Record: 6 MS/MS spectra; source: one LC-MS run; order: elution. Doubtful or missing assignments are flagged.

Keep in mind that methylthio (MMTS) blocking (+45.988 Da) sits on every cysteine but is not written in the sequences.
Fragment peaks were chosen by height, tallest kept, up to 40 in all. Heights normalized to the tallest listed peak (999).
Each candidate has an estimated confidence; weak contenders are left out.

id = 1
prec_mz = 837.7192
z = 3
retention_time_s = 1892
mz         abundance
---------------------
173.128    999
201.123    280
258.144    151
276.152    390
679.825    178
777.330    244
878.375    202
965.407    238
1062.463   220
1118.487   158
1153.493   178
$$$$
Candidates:
* SLSTPQREESKDSTSTGNQSN[Deamidated]EK [highly likely, 90%]
Explained intensity: 93%
Organism: Saccharomyces cerevisiae
Peak assignments:
- a2, 173.128
- b2, 201.123
- y2-H2O, 258.144
- y2, 276.152
- b12 2+, 679.825
- y7, 777.330
- y8, 878.375
- y9, 965.407
- b21 2+, 1118.487
- y11, 1153.493

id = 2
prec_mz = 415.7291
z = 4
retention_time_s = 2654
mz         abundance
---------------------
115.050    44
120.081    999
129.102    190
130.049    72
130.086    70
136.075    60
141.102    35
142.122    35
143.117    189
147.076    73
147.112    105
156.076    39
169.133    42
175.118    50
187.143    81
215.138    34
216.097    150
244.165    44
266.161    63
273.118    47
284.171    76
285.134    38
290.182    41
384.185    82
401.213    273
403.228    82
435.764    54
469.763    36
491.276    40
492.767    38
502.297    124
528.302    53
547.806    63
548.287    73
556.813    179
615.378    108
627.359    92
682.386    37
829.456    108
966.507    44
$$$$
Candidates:
* KQSGFGGQTK[Methyl]PVFHK [highly likely, 85%]
* anything else [less likely, 15%]
Explained intensity: 67%
Organism: Saccharomyces cerevisiae
Peak assignments:
- int GG, 115.050
- b2-H2O 2+, 120.081
- y1-H2O, 129.102
- y1-NH3, 130.086
- y1, 147.112
- int QS, 216.097
- int TK[Methyl], 244.165
- y2-H2O, 266.161
- int QSG, 273.118
- y2, 284.171
- int FH, 285.134
- b4-NH3, 384.185
- b4, 401.213
- y7 2+, 435.764
- y8-NH3 2+, 491.276
- y9 2+, 528.302
- y10-H2O 2+, 547.806
- b5, 548.287
- y10 2+, 556.813
- y5, 627.359

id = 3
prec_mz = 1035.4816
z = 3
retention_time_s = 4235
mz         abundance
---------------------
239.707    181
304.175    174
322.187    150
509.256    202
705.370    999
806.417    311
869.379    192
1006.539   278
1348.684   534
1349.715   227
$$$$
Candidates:
* HALSEDSISHTGN[Deamidated]GSSSSPSSASLTPVTSSSK isolated at M+1 [about even, 60%]
* anything else [about even, 40%]
Peak assignments:
- b3-H2O, 304.175
- b3, 322.187
- y5, 509.256
- y7, 705.370
- y8, 806.417
- b18-H2O 2+, 869.379
- y10, 1006.539
- y14, 1348.684

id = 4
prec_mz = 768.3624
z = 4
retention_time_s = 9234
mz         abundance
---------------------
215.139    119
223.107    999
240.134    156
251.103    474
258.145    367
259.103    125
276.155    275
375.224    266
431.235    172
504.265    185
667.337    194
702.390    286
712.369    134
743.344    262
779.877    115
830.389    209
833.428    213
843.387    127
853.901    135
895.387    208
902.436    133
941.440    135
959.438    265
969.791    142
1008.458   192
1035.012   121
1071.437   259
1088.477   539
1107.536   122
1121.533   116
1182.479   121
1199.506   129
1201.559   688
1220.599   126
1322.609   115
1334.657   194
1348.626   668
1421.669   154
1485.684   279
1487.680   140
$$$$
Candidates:
* YSNGLEAHEHSIFVHFLEEYYEVEK isolated at M+1 [more likely than not, 80%]
* YSN[Deamidated]GLEAHEHSIFVHFLEEYYEVEK [less likely, 15%]
Deamidation and a 13C precursor both add about 1 Da.
Organism: Saccharomyces cerevisiae
Peak assignments for the leading candidate:
- a2, 223.107
- b2, 251.103
- y2-H2O, 258.145
- int SNG, 259.103
- y2, 276.155
- y3, 375.224
- y4, 504.265
- y5, 667.337
- b13 2+, 743.344
- y6, 830.389
- y22 3+, 902.436
- y7-H2O, 941.440
- y7, 959.438
- y16 2+, 1035.012
- y8-NH3, 1071.437
- y8, 1088.477
- y9, 1201.559
- y10, 1348.626
- b13, 1485.684

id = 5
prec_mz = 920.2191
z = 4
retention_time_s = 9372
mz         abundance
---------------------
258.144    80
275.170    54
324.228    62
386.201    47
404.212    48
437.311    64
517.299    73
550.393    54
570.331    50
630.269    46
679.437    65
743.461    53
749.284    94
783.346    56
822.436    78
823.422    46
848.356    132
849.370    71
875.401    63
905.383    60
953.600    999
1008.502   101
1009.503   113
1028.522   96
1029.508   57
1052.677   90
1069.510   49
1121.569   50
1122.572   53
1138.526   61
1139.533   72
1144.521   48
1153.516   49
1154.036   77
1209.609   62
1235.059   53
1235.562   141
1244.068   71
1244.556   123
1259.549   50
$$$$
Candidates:
* IAMFCHVGPEQVVNVHDVNSTYHVPLLLLEQK isolated at M+2 [more likely than not, 75%]
* IAMFCHVGPEQVVN[Deamidated]VHDVNSTYHVPLLLLEQK isolated at M+1 [less likely, 5%]
* IAMFCHVGPEQVVNVHDVN[Deamidated]STYHVPLLLLEQK isolated at M+1 [less likely, 5%]
Deamidation and a 13C precursor both add about 1 Da.
Organism: Saccharomyces cerevisiae
Peak assignments for the leading candidate:
- y2-NH3, 258.144
- y2, 275.170
- int PLL, 324.228
- y3-H2O, 386.201
- y3, 404.212
- int PLLL, 437.311
- y4, 517.299
- int PLLLL, 550.393
- b11 2+, 630.269
- int PLLLLE, 679.437
- y6, 743.461
- b6, 749.284
- b7, 848.356
- b23 3+, 875.401
- b8, 905.383
- y8, 953.600
- y9, 1052.677
- b21-H2O 2+, 1153.516
- b21-NH3 2+, 1154.036
- b22-H2O 2+, 1235.059
- b22-NH3 2+, 1235.562
- b22 2+, 1244.068
- b11, 1259.549

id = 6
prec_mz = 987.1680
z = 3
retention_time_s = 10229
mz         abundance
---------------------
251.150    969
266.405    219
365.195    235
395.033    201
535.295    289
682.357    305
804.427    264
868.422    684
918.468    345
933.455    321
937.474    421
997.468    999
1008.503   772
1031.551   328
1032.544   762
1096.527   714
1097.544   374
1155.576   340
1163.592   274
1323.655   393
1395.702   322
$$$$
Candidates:
* LHNPEVVELMSNSIANLVEGEFM[Oxidation]QLK isolated at M+2 [highly likely, 85%]
* anything else [less likely, 15%]
Explained intensity: 58%
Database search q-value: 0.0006
Organism: Saccharomyces cerevisiae
Peak assignments:
- b2, 251.150
- b3, 365.195
- y4, 535.295
- y5, 682.357
- y7-CH4SO, 804.427
- y7, 868.422
- b8, 918.468
- y8, 997.468
- b9, 1031.551
- y9, 1096.527
- y11, 1323.655

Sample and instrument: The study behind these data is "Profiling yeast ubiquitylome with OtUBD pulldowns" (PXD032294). Source organism: Saccharomyces cerevisiae. The study tests an affinity resin built from a high-affinity ubiquitin-binding domain (OtUBD) for enriching ubiquitylated proteins from budding yeast lysates. One experiment compares OtUBD resin with a control resin under native and denaturing lysis. A second compares OtUBD-enriched ubiquitylomes of wild-type yeast with E3 ligase deletion strains (bre1Δ, pib1Δ) by label-free quantitation. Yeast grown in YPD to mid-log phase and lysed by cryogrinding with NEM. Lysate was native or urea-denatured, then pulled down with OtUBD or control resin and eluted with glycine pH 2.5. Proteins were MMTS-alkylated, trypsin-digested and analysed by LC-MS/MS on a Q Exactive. The sample: material: whole cell lysate, affinity pulldown eluate; medium: YPD; time: mid-exponential phase. Protein digestion was performed with trypsin. The mass spectrometer was Q Exactive.